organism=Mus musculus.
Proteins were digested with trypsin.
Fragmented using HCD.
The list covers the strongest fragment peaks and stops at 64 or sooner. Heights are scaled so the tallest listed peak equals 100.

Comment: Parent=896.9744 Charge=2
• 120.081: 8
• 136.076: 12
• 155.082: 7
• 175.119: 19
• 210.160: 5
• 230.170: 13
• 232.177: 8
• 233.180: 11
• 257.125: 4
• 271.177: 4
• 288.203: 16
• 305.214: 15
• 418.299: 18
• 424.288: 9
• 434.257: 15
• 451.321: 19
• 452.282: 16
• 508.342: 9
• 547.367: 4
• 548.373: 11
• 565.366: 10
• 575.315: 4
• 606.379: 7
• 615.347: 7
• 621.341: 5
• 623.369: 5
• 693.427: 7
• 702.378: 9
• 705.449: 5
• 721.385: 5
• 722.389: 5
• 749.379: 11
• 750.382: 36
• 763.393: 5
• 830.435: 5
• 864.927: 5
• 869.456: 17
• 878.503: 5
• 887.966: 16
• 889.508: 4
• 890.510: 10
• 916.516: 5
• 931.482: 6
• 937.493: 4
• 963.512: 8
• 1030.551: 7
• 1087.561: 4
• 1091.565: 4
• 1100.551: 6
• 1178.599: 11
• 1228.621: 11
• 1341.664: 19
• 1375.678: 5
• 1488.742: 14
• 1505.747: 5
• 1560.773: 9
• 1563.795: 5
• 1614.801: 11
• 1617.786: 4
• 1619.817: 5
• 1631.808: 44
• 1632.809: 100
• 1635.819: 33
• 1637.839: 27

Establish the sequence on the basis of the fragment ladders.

The uncharged mass of the precursor at m/z 896.9744 (2+) is 1791.934 Da.

y series, read from the C-terminus, beginning at water plus a proton (19.018):
y1 175.119: +156.101 = R
y2 288.203: +113.084 = L/I
y(n) 575.315: +287.112 = maybe T + W; order not shown
y(n) 763.393: +188.078 = maybe G + M, or S + T; order not shown
y(n) 963.512: +200.119 = maybe L/I + S, or T + V; order not shown
y(n) 1091.565: +128.053 = Q
y(n) 1178.599: +87.034 = S
y(n) 1341.664: +163.065 = Y
Last y -> MH+ (whole peptide): 451.28 = F with the terminal +304.21

b ions read from the N-terminal end; the starting point is a proton (1.007):
b1 452.282: +451.275 = F with the terminal +304.21
b2 615.347: +163.065 = Y
b3 702.378: +87.031 = S
b4 830.435: +128.057 = Q
b5 931.482: +101.047 = T
b6 1030.551: +99.069 = V
b(n) 1505.747: +475.196 = a gap that this step does not resolve
The gap from the last b ion to the whole peptide (MH+, less water) is 269.18, which corresponds to maybe L/I + R; order not shown

These steps get as far as [TMTpro]-FYSQTV<gap 188.078><gap 287.112>LR, leaving the gaps open. Any L could be I.

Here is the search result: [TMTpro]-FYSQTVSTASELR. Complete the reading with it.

ST accounts for the 188.078 gap (calc. 188.080).
ASE accounts for the 287.112 gap (calc. 287.112).
Its calculated mass is 1791.933 Da, and the precursor gives 1791.934.

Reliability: 99%
Labelled peaks: 120.081 = imm F | 136.076 = imm Y | 175.119 = y1 | 271.177 = y2-NH3 | 288.203 = y2 | 305.214 = intact tag | 424.288 = a1 | 452.282 = b1 | 575.315 = y5 | 615.347 = b2 | 702.378 = b3 | 763.393 = y7 | 830.435 = b4 | 887.966 = parent-H2O++ | 931.482 = b5 | 963.512 = y9 | 1030.551 = b6 | 1091.565 = y10 | 1100.551 = b7-NH3 | 1178.599 = y11 | 1341.664 = y12 | 1505.747 = b11